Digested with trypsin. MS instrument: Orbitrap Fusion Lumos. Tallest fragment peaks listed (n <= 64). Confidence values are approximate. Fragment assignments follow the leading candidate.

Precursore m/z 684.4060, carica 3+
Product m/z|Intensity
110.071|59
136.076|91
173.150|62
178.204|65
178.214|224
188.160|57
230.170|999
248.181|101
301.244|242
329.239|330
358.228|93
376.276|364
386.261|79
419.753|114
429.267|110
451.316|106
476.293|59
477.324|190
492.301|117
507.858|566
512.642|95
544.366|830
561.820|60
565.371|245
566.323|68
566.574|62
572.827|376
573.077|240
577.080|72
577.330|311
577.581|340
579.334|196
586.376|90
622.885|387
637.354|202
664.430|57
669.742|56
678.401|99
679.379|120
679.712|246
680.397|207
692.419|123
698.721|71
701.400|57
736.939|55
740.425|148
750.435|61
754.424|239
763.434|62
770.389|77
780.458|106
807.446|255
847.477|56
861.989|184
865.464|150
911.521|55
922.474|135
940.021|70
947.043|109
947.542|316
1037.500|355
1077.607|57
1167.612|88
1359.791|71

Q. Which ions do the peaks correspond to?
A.
mz,ion
376.276,y1
544.366,y3
451.316,y4++
507.858,y5++
565.371,y6++
622.885,y7++
1359.791,y8
680.397,y8++
736.939,y9++
780.458,y10++
861.989,y11++
329.239,b1
492.301,b2
579.334,b3
692.419,b4
807.446,b5
922.474,b6
1037.500,b7
754.424,b9++
301.244,a1
678.401,precursor-H2O+++
586.376,internal DLK[TMT6plex]
701.400,internal DDLK[TMT6plex]
136.076,Imm-Y
230.170,intact tag

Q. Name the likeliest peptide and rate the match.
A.
1. [TMT6plex]-VYSLN[Deamidated]DDLK[TMT6plex]PAK[TMT6plex] (99%)

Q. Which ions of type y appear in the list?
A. y1, y3, y4, y5, y6, y7, y8, y9, y10 and y11.

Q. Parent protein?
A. Complement C5 (C5, A0ABI7X0N2), residues 145 to 156.

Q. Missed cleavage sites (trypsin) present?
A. Count: 0.